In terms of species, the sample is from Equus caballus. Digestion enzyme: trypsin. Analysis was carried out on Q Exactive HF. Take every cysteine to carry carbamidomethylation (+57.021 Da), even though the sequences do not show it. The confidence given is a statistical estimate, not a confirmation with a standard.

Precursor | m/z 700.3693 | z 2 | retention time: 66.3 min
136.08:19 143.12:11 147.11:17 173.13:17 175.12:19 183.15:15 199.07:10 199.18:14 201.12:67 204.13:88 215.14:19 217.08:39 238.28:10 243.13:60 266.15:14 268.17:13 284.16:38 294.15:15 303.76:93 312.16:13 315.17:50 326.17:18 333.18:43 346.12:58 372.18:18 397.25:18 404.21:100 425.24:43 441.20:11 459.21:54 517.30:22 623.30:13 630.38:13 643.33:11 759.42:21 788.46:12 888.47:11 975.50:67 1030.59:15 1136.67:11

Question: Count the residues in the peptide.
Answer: 13 residues.

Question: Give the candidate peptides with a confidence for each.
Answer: (-17.03)-QSIISEELIAEGK
Assignment confidence: 99%

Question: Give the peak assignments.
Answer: {"y1": 147.11, "y2": 204.13, "y3": 333.18, "y4": 404.21, "y5": 517.30, "y6": 630.38, "y7": 759.42, "y8": 888.47, "y9": 975.50, "b2": 199.07, "b3": 312.16, "b4": 425.24, "y3-H2O": 315.17, "b3-H2O": 294.15, "b6-H2O": 623.30, "a3": 284.16, "a4": 397.25, "internal SI-CO": 173.13, "internal SI": 201.12, "internal EL-CO": 215.14, "internal SE": 217.08, "internal EL": 243.13, "internal SEE": 346.12, "internal EEL": 372.18, "internal ISEE": 459.21}

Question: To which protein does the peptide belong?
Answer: ADP-sugar pyrophosphatase (NUDT5, A0A9L0R751), residues 15 to 27.